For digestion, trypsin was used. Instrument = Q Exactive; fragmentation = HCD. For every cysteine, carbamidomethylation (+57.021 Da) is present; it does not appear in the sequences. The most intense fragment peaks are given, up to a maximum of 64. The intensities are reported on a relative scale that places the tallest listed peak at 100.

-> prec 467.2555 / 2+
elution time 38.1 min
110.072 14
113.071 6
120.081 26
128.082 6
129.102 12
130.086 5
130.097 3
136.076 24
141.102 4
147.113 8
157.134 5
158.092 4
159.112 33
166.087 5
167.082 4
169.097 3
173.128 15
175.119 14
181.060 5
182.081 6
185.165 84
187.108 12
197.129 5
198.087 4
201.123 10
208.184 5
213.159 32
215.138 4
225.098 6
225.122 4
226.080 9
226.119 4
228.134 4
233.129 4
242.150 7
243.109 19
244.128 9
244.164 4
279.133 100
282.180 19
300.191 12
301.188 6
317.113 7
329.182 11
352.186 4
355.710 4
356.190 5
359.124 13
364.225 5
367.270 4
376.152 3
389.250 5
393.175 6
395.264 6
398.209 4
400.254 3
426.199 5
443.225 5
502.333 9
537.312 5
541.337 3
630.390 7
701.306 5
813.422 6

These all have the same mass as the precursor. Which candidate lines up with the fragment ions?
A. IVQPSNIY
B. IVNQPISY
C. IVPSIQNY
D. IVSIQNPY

D = IVSIQNPY. Matched ions (b and y): 2 for A, 2 for B, 2 for C and 6 for D.

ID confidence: near certain, 98%
Labelled peaks: 136.076 imm. Y; 159.112 VS-CO internal; 169.097 VS-H2O internal; 173.128 SI-CO internal; 182.081 y1; 185.165 a2; 187.108 VS internal; 201.123 SI internal; 213.159 b2; 242.150 IQ internal; 243.109 QN internal; 279.133 y2; 282.180 b3-H2O; 300.191 b3; 329.182 SIQ internal; 356.190 IQN internal; 376.152 y3-NH3; 393.175 y3; 395.264 b4-H2O; 443.225 SIQN internal; 541.337 b5